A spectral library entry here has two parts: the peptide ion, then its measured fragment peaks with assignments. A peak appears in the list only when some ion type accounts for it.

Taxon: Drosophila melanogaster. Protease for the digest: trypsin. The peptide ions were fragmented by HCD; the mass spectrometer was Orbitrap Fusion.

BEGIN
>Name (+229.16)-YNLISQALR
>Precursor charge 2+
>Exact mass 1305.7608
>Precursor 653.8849
m/z       INTENSITY Annotation
136.075   16.1      Y immonium
158.092   12.0      y1-NH3
175.119   75.5      y1
230.170   100.0     intact tag
271.176   17.2      y2-NH3
288.203   20.7      y2
393.233   17.0      b1
507.276   32.6      b2
574.331   16.7      y5
592.366   16.7      a3
620.361   56.1      b3
644.884   11.2      precursor-H2O++
645.375   12.6      precursor-NH3++
733.444   32.5      b4
802.468   14.7      b5-H2O
820.480   13.0      b5
897.511   11.5      y8-NH3
914.542   22.7      y8
948.534   13.1      b6
1019.566  15.2      b7
END
Estimated confidence: 99%

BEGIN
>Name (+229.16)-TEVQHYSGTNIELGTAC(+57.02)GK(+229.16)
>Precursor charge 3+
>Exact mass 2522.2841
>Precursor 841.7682
m/z       INTENSITY Annotation
110.071   65.8      H immonium
133.043   3.6       C(cam) immonium
136.076   14.9      Y immonium
230.170   24.9      intact tag
251.103   3.9       internal YS
301.130   5.2       internal HY
357.176   4.2       internal EVQ
376.275   13.5      y1
404.214   5.0       b5-NH3++
412.726   56.8      b5++
433.296   25.8      y2
460.259   15.5      b2
494.258   29.0      b6++
528.768   5.3       b7-H2O++
537.774   13.9      b7++
557.280   8.6       b8-H2O++
559.328   22.7      b3
566.284   16.4      b8++
593.327   36.3      y3
607.803   24.7      b9-H2O++
616.810   9.4       b9++
659.395   6.8       a4
664.365   27.4      y4
664.825   26.9      b10-H2O++
673.829   51.1      b10++
687.386   100.0     b4
716.375   4.4       y12-H2O++
730.370   7.1       b11++
765.412   17.8      y5
794.893   7.4       b12++
796.450   10.6      a5
822.432   55.8      y6
824.446   28.8      b5
935.518   24.5      y7
959.517   4.0       a6
987.506   11.7      b6
1046.554  6.6       y8-H2O
1064.560  20.9      y8
1074.541  6.7       b7
1177.645  4.9       y9
1346.646  3.8       b10
1536.779  4.8       y13
END
Estimated confidence: 99%

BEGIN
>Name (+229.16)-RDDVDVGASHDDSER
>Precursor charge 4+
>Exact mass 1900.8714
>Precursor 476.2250
m/z       INTENSITY Annotation
110.071   100.0     H immonium
158.092   5.3       y1-NH3
175.119   24.9      y1
193.639   3.9       b1++
197.104   3.0       internal SH-CO
217.082   4.0       internal SE
225.098   3.3       internal SH
230.170   20.7      intact tag
251.153   3.7       b2++
308.666   32.9      b3++
358.201   4.3       b4++
379.656   8.8       y6++
391.193   16.4      y3
406.708   3.4       b5-H2O++
415.713   52.1      b5++
465.249   5.8       b6++
493.758   30.3      b7++
506.220   16.4      y4
529.277   12.1      b8++
563.787   3.0       b9-H2O++
572.792   3.6       b9++
599.298   9.0       b3-NH3
621.246   34.0      y5
758.307   3.4       y6
813.394   4.2       b5-NH3
986.509   6.8       b7
END
Estimated confidence: 99%

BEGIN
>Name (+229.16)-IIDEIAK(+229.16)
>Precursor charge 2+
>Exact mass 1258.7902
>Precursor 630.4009
m/z       INTENSITY Annotation
230.169   100.0     intact tag
315.258   27.9      a1
343.254   33.4      b1
376.275   25.6      y1
447.312   25.5      y2
456.338   16.2      b2
459.277   8.9       y6++
560.395   9.1       y3
571.364   23.7      b3
689.439   16.6      y4
700.407   30.1      b4
804.466   13.7      y5
813.491   11.4      b5
856.533   4.5       a6
884.530   6.5       b6
917.546   18.7      y6
END
Estimated confidence: 99%

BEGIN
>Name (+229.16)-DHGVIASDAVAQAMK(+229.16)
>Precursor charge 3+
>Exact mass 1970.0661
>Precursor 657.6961
m/z       INTENSITY Annotation
110.071   7.1       H immonium
143.118   4.3       internal AV-CO
157.133   2.6       internal IA-CO
159.076   2.7       internal AS
171.113   4.0       internal AV
185.128   4.8       internal IA
200.103   13.6      internal AQ
203.066   3.2       internal SD
230.170   27.8      intact tag
241.631   4.9       b2++
256.093   3.7       internal ASD-H2O
270.142   26.7      b3++
271.139   4.6       internal AQA
274.103   11.1      internal ASD
319.676   57.3      b4++
345.140   5.1       internal ASDA
345.196   4.9       b1
367.214   2.4       b5-H2O++
376.218   55.5      b5++
376.275   46.6      y1
387.187   7.3       internal IASD
411.737   30.1      b6++
446.247   6.9       b7-H2O++
455.253   6.9       b7++
482.256   9.9       b2
503.761   23.2      b8-H2O++
507.316   55.6      y2
512.766   100.0     b8++
539.277   36.5      b3
548.285   27.3      b9++
578.353   56.5      y3
610.350   16.6      a4
638.346   67.4      b4
688.401   4.0       y4-H2O
689.384   15.0      y4-NH3
706.411   26.7      y4
723.437   4.7       a5
751.429   25.6      b5
760.422   2.5       y5-NH3
777.449   38.9      y5
822.468   11.9      b6
876.518   5.0       y6
909.500   2.5       b7
1006.516  2.8       b8-H2O
1024.526  23.4      b8
1095.562  13.3      b9
1194.638  4.4       b10
END
Estimated confidence: 99%

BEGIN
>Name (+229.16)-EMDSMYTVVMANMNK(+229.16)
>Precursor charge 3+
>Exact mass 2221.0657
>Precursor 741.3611
m/z       INTENSITY Annotation
136.076   63.6      Y immonium
173.128   4.0       internal TV-CO
201.123   4.8       internal TV
203.121   7.0       internal VM-CO
230.170   56.7      intact tag
231.116   4.2       internal VM
247.107   21.2      internal YT-H2O
265.118   3.8       internal YT
317.127   4.2       internal MAN
359.213   4.0       b1
376.275   25.6      y1
473.292   3.9       y2-NH3
490.318   40.9      y2
605.279   24.2      b3
621.358   17.4      y3
674.302   7.0       b4-H2O
692.311   41.1      b4
718.379   5.9       y4-NH3
735.401   30.4      y4
789.412   9.8       y5-NH3
795.357   17.0      a5
805.341   8.3       b5-H2O
806.439   26.9      y5
823.352   100.0     b5
920.450   6.8       y6-NH3
937.479   20.6      y6
958.423   7.2       a6
986.414   30.9      b6
1036.547  11.1      y7
1059.467  4.7       a7
1069.452  65.2      b7-H2O
1087.462  37.5      b7
1168.522  10.2      b8-H2O
1186.532  13.6      b8
1285.600  4.8       b9
END
Estimated confidence: 99%